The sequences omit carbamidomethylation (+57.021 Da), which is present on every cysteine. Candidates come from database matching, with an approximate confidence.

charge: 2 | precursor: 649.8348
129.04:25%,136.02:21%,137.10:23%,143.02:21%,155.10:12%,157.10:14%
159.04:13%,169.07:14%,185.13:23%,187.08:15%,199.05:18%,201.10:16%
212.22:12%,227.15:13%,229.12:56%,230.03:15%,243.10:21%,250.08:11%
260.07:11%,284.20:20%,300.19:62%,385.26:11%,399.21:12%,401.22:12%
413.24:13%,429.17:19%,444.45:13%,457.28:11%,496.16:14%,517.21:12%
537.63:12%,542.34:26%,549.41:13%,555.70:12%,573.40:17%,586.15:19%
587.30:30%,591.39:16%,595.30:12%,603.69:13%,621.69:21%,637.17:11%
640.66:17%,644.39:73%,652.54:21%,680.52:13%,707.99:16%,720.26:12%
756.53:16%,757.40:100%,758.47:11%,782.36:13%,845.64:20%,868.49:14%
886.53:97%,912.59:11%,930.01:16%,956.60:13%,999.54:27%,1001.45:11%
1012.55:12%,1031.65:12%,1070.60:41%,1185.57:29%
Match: LDALEIACEVR[Label:13C(6)15N(4)] - high
Modifications: a heavy SILAC label on R11
Theoretical neutral mass: 1297.6576 Da
Error: -1.9 ppm
Intensity explained: 47%
Organism: Homo sapiens
Observed mass: 1297.655 Da
Ions assigned: y1 +R[Label:13C(6)15N(4)] 185.13, y2 +V 284.20, y4 +CE 573.40, y5 +A 644.39, y6 +I 757.40, y7 +E 886.53, y8 +L 999.54, y9 +A 1070.60, y10 +D 1185.57, b2 +LD 229.12, b3 +A 300.19, b5 +LE 542.34, a2 201.10, a4 385.26, y3 or b4 413.24, b8-H2O or y7-H2O 868.49, y6 iso1 758.47

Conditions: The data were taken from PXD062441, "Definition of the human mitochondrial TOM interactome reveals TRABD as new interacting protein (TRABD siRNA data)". Organism: Homo sapiens. Conditions of this sample: strain: HEK293 Flp-In T-REx; material: whole cell lysate; medium: SILAC DMEM high glucose with 10% dialyzed FBS; time: 72 h after siRNA transfection; silac mix: TRABD siRNA versus non-targeting siRNA. The protease here was trypsin. Instrument and fragmentation method: Orbitrap Ascend, HCD. Expect fragment mass errors of up to 0.5 m/z.